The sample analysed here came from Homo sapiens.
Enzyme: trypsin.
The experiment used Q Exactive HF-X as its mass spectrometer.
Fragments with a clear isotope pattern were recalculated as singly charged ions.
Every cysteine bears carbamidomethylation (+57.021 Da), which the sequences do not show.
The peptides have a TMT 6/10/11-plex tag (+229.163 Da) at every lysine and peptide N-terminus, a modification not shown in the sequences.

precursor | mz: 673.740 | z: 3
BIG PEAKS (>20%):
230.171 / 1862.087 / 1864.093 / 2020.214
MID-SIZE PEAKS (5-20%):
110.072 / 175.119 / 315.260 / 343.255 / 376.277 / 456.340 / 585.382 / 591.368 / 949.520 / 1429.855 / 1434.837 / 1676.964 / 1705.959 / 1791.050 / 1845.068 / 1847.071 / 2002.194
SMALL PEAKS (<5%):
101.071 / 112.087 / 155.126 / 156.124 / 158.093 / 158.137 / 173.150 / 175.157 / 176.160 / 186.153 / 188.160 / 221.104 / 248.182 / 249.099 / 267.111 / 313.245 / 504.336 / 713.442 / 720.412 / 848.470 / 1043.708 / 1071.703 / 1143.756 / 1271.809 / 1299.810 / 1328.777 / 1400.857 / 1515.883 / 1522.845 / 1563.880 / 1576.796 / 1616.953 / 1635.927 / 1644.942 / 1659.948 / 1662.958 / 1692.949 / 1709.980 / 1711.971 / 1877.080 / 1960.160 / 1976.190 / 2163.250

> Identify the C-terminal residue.
Residue: lysine (K).

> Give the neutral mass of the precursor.
Neutral mass: 2018.198 Da; formula: (m/z − 1.00728) × 3.

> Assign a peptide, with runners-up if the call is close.
LLEQKTQESQK (firm, 99%)

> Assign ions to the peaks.
101.071 = imm(Q), 230.171 = whole tag, 315.260 = a1, 343.255 = b1, 376.277 = y1, 456.340 = b2, 504.336 = y2, 585.382 = b3, 591.368 = y3, 713.442 = b4, 720.412 = y4, 848.470 = y5, 949.520 = y6, 1271.809 = a7, 1299.810 = b7, 1434.837 = y8, 1515.883 = b9, 1563.880 = y9, 1659.948 = y10-NH3, 1676.964 = y10

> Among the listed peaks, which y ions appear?
y1, y2, y3, y4, y5, y6, y8, y9 and y10.

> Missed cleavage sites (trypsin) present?
The count is 1, after K5.

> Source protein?
BUB3-interacting and GLEBS motif-containing protein ZNF207 (ZNF207, O43670), residues 96 to 106.

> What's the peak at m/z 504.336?
The ion y2 accounts for m/z 504.336: the last 2 residues (QK), charge 1+.